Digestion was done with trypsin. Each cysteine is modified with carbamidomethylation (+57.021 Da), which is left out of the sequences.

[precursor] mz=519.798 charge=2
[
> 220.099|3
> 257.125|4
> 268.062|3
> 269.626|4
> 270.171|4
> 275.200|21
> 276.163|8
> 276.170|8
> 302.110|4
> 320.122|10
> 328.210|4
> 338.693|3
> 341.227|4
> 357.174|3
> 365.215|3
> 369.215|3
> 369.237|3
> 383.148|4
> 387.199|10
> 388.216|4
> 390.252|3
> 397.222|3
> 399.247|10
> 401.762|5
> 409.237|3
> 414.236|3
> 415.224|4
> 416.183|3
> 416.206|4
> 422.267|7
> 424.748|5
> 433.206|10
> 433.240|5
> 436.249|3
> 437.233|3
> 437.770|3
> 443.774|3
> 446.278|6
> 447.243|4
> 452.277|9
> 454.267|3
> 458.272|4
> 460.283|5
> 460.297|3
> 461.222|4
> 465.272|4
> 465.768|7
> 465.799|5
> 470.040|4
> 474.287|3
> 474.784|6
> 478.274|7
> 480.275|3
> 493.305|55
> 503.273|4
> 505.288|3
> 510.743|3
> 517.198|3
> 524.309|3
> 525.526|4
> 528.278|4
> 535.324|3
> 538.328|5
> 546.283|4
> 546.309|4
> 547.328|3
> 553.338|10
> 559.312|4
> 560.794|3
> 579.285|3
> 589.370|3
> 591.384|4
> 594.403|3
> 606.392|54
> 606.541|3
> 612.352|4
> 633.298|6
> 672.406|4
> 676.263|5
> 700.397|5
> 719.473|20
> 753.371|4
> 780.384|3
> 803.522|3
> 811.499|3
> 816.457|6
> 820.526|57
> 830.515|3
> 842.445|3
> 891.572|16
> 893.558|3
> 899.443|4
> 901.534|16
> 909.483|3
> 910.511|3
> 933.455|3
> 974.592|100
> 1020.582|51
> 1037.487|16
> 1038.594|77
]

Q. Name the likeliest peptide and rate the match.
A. M(ox)ATILAFKK
Estimated confidence: 95%

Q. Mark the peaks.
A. 275.200: y2, 302.110: b3-H2O, 320.122: b3, 401.762: y7-H2O(2+), 422.267: y3, 433.206: b4, 437.770: y8-NH3(2+), 446.278: y8(2+), 460.283: internal LAFK, 493.305: y4, 528.278: b5-H2O, 546.283: b5, 589.370: y5-NH3, 606.392: y5, 700.397: b7-CH4SO, 719.473: y6, 820.526: y7, 891.572: y8, 1038.594: precursor